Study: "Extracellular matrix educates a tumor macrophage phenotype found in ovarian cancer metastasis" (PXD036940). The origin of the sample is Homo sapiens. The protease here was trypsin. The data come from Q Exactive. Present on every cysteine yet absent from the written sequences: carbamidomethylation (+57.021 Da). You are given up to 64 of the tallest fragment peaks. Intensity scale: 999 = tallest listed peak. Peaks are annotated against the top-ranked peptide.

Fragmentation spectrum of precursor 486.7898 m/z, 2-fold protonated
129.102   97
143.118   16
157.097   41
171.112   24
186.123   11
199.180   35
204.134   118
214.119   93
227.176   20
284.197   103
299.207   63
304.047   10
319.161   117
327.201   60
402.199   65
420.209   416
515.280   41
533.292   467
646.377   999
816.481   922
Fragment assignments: a1 (129.10), GI-CO internal (143.12), b1 (157.10), GI internal (171.11), a2 (186.12), IL-CO internal (199.18), y2 (204.13), b2 (214.12), IL internal (227.18), GIL internal (284.20), a3 (299.21), y3 (319.16), b3 (327.20), y4-H2O (402.20), y4 (420.21), y5-H2O (515.28), y5 (533.29), y6 (646.38), y8 (816.48)
Proposed peptide: [Carbamyl]-IGILITDGK
Reliability: 90%
Next best: none
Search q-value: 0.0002; Source protein: Collagen alpha-1(XIV) chain (COL14A1, Q05707); Position in protein: 262-270; Organism: Homo sapiens